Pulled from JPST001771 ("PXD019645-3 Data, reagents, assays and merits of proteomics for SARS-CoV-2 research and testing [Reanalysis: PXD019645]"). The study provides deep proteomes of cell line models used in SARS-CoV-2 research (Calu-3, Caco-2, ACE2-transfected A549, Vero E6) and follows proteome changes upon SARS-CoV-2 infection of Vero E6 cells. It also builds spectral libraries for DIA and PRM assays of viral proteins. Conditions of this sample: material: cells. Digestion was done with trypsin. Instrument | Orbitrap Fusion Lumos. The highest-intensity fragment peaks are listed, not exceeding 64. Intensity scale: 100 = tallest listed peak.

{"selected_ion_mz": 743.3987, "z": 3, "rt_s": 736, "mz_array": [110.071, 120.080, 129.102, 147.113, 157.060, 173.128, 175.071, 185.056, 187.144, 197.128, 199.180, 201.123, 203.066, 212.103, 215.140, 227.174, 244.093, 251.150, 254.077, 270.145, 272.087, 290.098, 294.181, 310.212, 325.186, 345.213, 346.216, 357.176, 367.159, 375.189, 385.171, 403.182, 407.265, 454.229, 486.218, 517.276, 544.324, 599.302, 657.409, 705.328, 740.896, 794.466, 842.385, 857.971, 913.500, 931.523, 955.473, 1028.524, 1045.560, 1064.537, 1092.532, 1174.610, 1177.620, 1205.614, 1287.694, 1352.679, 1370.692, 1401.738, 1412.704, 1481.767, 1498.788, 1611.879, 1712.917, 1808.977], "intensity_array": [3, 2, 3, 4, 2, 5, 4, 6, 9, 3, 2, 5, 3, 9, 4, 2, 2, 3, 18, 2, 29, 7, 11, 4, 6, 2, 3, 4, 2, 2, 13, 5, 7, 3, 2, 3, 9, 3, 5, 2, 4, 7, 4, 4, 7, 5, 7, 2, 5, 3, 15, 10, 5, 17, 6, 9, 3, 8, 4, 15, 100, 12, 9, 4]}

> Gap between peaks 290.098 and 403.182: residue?
Observed difference: 113.084. Matching residue: leucine or isoleucine (L/I). Residue mass: 113.084.

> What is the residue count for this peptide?
The peptide has 19 residues.

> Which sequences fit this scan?
1. DSSLLTLPNIENHHLHLFK, probability 0.99

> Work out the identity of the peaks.
110.07 imm. H
120.08 imm. F
129.10 y1-H2O
147.11 y1
173.13 SL-CO internal
175.07 a2
185.06 b2-H2O
187.14 LT-CO internal
197.13 LT-H2O internal
199.18 LL-CO internal
201.12 SL internal
203.07 b2
212.10 PN internal
215.14 LT internal
227.17 LL internal
244.09 EN internal
251.15 HL internal
272.09 b3-H2O
290.10 b3
294.18 y2
325.19 LPN internal
357.18 NIE internal
375.19 a4
385.17 b4-H2O
403.18 b4
407.27 y3
454.23 PNIE internal
544.32 y4
599.30 b6-H2O
657.41 y5
705.33 PNIENH internal
740.90 y12-H2O++
794.47 y6
913.50 y15++
931.52 y7
1045.56 y8
1174.61 y9
1287.69 y10
1401.74 y11
1481.77 y12-NH3
1498.79 y12
1611.88 y13
1712.92 y14
1808.98 y15-NH3

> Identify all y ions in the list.
y1, y2, y3, y4, y5, y6, y7, y8, y9, y10, y11, y12, y13, y14 and y15.

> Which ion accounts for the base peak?
The peak at m/z 1498.788 belongs to y12, i.e. the last 12 residues (PNIENHHLHLFK), charge 1+.

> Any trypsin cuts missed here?
No site was missed.

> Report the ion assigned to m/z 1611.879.
Peak m/z 1611.879 -> y13: the last 13 residues (LPNIENHHLHLFK), charge 1+.